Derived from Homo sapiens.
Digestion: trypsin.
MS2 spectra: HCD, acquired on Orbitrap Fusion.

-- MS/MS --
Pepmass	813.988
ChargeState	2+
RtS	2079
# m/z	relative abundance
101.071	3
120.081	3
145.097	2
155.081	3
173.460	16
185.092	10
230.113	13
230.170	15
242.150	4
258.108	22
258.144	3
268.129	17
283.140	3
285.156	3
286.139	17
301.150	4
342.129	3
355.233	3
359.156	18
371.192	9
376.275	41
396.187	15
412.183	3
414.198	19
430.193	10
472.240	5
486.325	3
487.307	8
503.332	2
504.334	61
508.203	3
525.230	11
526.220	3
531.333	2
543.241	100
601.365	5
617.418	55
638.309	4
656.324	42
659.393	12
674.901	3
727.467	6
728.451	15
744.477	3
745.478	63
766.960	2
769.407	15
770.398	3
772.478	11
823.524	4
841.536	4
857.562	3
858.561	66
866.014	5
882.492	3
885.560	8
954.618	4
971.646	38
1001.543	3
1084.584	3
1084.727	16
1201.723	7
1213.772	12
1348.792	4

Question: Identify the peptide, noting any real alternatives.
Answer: [Acetyl]-AATQELLLQLQK[TMT6plex] 99%

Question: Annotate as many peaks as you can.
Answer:
101.071 immonium Q
185.092 b2
230.113 internal TQ
230.170 intact tag
242.150 internal LQ
258.108 internal QE
258.144 a3
268.129 b3-18
283.140 internal ATQ-18
286.139 b3
301.150 internal ATQ
355.233 internal LLQ
359.156 internal TQE
371.192 internal QEL
376.275 y1
396.187 b4-18
414.198 b4
430.193 internal ATQE
472.240 internal TQEL
486.325 y6^2+
487.307 y2-17
504.334 y2
525.230 b5-18
543.241 b5
617.418 y3
638.309 b6-18
656.324 b6
727.467 y4-18
728.451 y4-17
745.478 y4
769.407 b7
841.536 y5-17
858.561 y5
882.492 b8
954.618 y6-17
971.646 y6
1084.727 y7
1213.772 y8

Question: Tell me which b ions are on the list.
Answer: b2, b3, b4, b5, b6, b7 and b8.

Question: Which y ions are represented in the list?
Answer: y1, y2, y3, y4, y5, y6, y7 and y8.